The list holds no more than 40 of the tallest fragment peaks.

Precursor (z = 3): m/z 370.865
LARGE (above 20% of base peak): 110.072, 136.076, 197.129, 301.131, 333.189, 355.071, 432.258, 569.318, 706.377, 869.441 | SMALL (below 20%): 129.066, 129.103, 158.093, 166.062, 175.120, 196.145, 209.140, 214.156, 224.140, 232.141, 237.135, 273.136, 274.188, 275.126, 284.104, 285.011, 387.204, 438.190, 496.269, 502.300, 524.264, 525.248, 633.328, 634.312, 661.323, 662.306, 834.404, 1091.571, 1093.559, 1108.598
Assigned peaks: {"175.120": "y1", "232.141": "y2", "333.189": "y3", "432.258": "y4", "569.318": "y5", "706.377": "y6", "869.441": "y7", "158.093": "y1-17", "224.140": "b2-18", "387.204": "b3-18", "524.264": "b4-18", "525.248": "b4-17", "661.323": "b5-18", "662.306": "b5-17", "214.156": "a2", "209.140": "HV-28 internal", "237.135": "HV internal", "273.136": "YH-28 internal", "275.126": "HH internal", "301.131": "YH internal", "438.190": "YHH internal", "110.072": "imm H", "136.076": "imm Y"}
Rank 1: QIYHHVTGR
Match probability: 99%
Calculated mass: 1109.5730 Da; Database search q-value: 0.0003

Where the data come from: The biological source of the sample is Mus musculus. The enzyme used for digestion was trypsin. These spectra were measured on Q Exactive HF. These are deconvoluted peaks, so an ion of higher charge, the precursor included, can appear at its 1+ m/z.